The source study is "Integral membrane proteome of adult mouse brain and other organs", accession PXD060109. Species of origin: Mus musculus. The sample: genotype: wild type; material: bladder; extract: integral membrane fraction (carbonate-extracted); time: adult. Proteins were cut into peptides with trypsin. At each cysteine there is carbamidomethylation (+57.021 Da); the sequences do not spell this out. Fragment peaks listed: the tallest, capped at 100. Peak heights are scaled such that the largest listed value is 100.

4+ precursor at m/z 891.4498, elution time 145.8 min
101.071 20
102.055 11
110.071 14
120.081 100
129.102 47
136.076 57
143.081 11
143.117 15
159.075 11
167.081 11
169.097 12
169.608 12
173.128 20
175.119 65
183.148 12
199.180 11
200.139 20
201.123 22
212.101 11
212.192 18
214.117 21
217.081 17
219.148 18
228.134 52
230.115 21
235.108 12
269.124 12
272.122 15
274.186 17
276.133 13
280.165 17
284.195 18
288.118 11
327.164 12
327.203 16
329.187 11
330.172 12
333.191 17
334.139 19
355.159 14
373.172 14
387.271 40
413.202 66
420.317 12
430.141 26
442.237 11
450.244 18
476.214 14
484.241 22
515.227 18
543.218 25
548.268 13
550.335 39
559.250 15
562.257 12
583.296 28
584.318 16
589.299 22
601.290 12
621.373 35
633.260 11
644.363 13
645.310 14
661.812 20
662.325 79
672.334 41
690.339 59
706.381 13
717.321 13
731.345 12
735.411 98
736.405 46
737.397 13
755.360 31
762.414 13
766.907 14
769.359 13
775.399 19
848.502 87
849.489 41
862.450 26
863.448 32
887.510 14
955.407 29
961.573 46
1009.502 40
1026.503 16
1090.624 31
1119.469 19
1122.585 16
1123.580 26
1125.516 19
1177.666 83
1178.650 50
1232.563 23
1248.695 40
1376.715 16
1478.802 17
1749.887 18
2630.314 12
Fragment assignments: y1+ 175.119, y2+ 274.186, y3+ 387.271, y4+ 550.335, y5+ 621.373, y6+ 735.411, y7+ 848.502, y8+ 961.573, y9+ 1090.624, y10+ 1177.666, y11+ 1248.695, b2+ 143.081, b3+ 214.117, b5+ 476.214, b6+ 589.299, b7+ 690.339, b11+ 1119.469, b12+ 1232.563, b7-H2O+ 672.334, internal AVG 228.134, internal VGD 272.122, internal ASE 288.118, internal AFD 334.139, internal GDVT 373.172, internal DLPS 413.202, internal PCGD 430.141, internal PSLDA 484.241, imm Q 101.071, imm E 102.055, imm F 120.081, imm Y 136.076
Best hit: AAAFDLTPCGDLPSLDAVGDVTQASEILNAYLVR (confident, 99%)
Modified residues: only the fixed ones; Molecular formula: C156H248N40O53S; Theoretical neutral mass: 3561.7661 Da; Matched intensity: 48%; Cleavages seen: 18 of 33; Protein's organism: Mus musculus; Order taken from the database: F4-D5, P8-D11, P13-Q23